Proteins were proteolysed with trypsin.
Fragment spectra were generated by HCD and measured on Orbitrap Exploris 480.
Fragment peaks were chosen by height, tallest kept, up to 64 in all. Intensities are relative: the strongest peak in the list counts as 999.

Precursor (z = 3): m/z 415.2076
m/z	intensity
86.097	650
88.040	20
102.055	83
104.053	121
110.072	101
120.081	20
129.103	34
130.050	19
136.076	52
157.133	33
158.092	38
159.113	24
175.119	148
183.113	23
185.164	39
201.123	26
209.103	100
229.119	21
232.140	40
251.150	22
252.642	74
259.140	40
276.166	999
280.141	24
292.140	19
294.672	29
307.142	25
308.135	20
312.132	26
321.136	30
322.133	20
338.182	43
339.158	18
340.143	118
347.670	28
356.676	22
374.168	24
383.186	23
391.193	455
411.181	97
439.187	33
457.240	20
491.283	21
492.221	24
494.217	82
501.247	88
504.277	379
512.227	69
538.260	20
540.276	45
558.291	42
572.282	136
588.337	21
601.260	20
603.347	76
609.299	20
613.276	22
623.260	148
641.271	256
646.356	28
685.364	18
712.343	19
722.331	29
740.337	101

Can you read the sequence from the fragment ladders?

Taking the precursor at m/z 415.2076 with its charge of 3+, we get a neutral mass of 1242.601 Da.

y series, C-terminal end first, starting from the mass of water plus a proton (19.018):
y1 175.119: +156.101 = R
y2 276.166: +101.047 = T
y3 391.193: +115.027 = D
y4 504.277: +113.084 = L/I
y5 603.347: +99.070 = V
From the final y ion to the full peptide (MH+): 640.26 = an open gap

From a start of one proton (1.007), the b ions read from the N-terminal end:
b(n) 340.143: +339.136 = an open gap
b(n) 411.181: +71.038 = A
b(n) 512.227: +101.046 = T
b(n) 641.271: +129.044 = E
b(n) 740.337: +99.066 = V

Partial sequence: (339.136 Da)ATEVLDTR. Each L may be isoleucine.

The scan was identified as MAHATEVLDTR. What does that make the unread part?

- MAH: calculated 339.137, observed 339.136
The whole peptide comes to 1242.603 Da, against 1242.601 measured.

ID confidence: 0.99
Peak annotations: 86.10 L/I immonium, 88.04 D immonium, 102.06 E immonium, 104.05 M immonium, 110.07 H immonium, 158.09 y1-NH3, 175.12 y1, 201.12 EV-CO internal, 209.10 AH internal, 229.12 EV internal, 252.64 y4++, 259.14 y2-NH3, 276.17 y2, 280.14 AHA internal, 312.13 b6-H2O++, 321.14 b6++, 322.13 b3-H2O, 340.14 b3, 374.17 y3-NH3, 383.19 a4, 391.19 y3, 411.18 b4, 494.22 b5-H2O, 504.28 y4, 512.23 b5, 603.35 y5, 613.28 a6, 623.26 b6-H2O, 641.27 b6, 712.34 a7, 722.33 b7-H2O, 740.34 b7